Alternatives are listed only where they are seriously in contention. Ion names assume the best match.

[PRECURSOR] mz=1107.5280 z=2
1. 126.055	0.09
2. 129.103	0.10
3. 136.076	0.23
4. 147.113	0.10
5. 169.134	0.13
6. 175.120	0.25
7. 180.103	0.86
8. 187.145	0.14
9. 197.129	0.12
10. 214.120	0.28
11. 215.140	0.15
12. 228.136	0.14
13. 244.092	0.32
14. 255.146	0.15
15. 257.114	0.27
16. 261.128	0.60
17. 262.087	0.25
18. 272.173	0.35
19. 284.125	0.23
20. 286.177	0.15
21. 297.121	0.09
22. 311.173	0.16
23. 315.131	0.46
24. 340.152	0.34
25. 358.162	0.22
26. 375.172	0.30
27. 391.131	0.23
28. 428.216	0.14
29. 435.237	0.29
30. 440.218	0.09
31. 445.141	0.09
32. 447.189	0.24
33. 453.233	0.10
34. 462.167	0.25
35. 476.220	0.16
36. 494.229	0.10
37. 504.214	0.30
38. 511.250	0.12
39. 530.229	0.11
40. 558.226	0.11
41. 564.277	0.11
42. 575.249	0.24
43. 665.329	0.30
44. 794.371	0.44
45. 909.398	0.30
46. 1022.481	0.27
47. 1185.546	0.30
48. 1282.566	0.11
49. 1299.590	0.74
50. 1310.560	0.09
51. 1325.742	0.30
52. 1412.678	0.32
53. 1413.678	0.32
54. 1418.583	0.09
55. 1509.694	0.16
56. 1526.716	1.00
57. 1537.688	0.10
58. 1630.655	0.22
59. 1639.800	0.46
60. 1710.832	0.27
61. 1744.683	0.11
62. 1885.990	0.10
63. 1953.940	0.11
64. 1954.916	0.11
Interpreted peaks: 136.076: immonium Y; 175.120: y1; 197.129: b2-CH4SO; 228.136: internal IN; 244.092: internal NE; 255.146: y2-NH3; 261.128: b2; 262.087: internal M(+15.99)N; 272.173: y2; 297.121: internal NEA-H2O; 311.173: b3-CH4SO; 315.131: internal NEA; 340.152: internal IDE-H2O; 358.162: internal IDE; 375.172: b3; 391.131: internal M(+15.99)NE; 428.216: internal NEAI; 435.237: y3; 440.218: b4-CH4SO; 462.167: internal M(+15.99)NEA; 476.220: a4; 504.214: b4; 511.250: b5-CH4SO; 558.226: b5-NH3; 564.277: y4; 575.249: b5; 665.329: y5; 794.371: y6; 909.398: y7; 1022.481: y8; 1185.546: y9; 1282.566: y10-NH3; 1299.590: y10; 1412.678: y11; 1413.678: y11 13C; 1509.694: y12-NH3; 1526.716: y12; 1639.800: y13; 1710.832: y14; 1953.940: y16
Best candidate: LM(+15.99)NEAININYIDETEYPR
Conf.: high, 99%
Next best: none
Modified residues: oxidation on M2
Monoisotopic mass: 2213.0310 Da
Error: +4.7 ppm
Explained intensity: 72%
Cleavages seen: 16 of 17
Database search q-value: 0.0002
Observed mass: 2213.041 Da

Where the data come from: Sample conditions: organism: human gut metagenome; material: feces; clinical group: healthy. Proteolysis: trypsin. Spectra from orbitrap, fragmentation method HCD.